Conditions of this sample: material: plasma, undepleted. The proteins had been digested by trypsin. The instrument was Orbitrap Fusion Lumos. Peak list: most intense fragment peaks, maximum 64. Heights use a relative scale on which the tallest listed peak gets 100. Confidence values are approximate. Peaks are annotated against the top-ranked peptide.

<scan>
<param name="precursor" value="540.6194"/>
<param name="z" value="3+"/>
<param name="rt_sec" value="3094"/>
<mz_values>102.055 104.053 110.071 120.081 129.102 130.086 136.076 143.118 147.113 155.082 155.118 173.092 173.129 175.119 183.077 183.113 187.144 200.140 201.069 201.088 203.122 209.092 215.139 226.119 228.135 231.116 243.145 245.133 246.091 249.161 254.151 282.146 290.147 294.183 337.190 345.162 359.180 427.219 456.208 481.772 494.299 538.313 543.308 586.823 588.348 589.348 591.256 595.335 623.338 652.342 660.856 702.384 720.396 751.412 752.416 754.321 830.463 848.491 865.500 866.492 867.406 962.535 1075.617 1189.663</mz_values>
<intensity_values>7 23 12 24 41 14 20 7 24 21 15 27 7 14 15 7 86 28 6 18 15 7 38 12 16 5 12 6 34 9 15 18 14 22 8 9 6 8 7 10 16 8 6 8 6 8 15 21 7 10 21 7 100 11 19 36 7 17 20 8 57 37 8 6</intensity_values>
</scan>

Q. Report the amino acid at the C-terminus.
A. Lysine, i.e. K.

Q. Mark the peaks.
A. 147.113: y1 +K; 294.183: y2 +F; 494.299: y4 +SL; 623.338: y5 +E; 720.396: y6 +P; 848.491: y7 +K; 962.535: y8 +N; 481.772: y8²⁺; 1075.617: y9 +I; 538.313: y9²⁺; 1189.663: y10 +N; 595.335: y10²⁺; 660.856: y11²⁺ +M; 201.088: b2 +EA; 129.102: y1-H2O; 130.086: y1-NH3; 702.384: y6-H2O; 586.823: y10-NH3²⁺; 652.342: y11-NH3²⁺; 183.077: b2-H2O; 282.146: b3-H2O; 102.055: a1; 173.092: a2; 200.140: internal NI-CO; 203.122: internal VM-CO; 228.135: internal NI; 231.116: internal VM; 243.145: internal NK; 246.091: internal MN; 345.162: internal VMN; 427.219: internal PESL; 104.053: imm. M; 120.081: imm. F

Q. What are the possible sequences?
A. EAVMNINKPESLFK
Match probability: 0.99
Could also be: -

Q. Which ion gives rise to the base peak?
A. The ion y6 accounts for m/z 720.396: the last 6 residues (PESLFK), charge 1+.

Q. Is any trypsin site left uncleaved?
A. None were missed.

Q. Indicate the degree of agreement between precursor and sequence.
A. The computed m/z is 540.6202; the error is therefore -1.5 ppm.

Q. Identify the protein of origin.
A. Vitamin K-dependent protein S (PROS1, A0A6J2CBQ4), residues 402 to 415.